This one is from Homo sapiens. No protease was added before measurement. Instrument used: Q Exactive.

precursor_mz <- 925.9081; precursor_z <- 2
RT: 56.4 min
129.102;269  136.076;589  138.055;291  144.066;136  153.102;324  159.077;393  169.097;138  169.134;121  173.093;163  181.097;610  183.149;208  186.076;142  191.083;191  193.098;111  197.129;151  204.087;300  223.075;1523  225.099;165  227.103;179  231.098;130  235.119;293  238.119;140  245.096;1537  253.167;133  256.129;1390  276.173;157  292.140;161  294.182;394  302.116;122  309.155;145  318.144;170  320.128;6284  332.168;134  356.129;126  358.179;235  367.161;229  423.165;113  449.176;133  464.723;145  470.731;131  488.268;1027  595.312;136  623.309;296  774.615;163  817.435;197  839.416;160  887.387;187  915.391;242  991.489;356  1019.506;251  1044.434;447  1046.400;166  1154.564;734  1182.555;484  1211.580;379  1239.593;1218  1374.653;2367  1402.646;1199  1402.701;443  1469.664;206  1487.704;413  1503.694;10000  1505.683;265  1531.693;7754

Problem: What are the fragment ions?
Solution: 223.075 y2 +M(+15.99)G, 320.128 y3 +P, 449.176 y4 +E, 332.168 b3 +SMI, 488.268 b4 +R, 1019.506 b9, 1182.555 b10 +Y, 1239.593 b11 +G, 1402.646 b12 +Y, 1531.693 b13 +E, 159.077 y2-CH4SO, 256.129 y3-CH4SO, 302.116 y3-H2O, 191.083 a2, 1154.564 a10, 1374.653 a12, 1503.694 a13, 227.103 internal EP, 245.096 internal PM(+15.99), 358.179 internal PPY, 136.076 Imm-Y

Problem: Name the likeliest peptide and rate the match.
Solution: SMIRPPYSSYGYEPM(+15.99)G
Reliability: almost certain, 99%

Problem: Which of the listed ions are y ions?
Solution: y2, y3 and y4.

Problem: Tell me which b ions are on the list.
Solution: b3, b4, b9, b10, b11, b12 and b13.

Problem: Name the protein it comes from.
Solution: Amelogenin, Y isoform (AMELY, Q99218), residues 58 to 73.

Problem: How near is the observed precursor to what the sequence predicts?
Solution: Since the calculated m/z is 925.9080, the error works out to +0.1 ppm.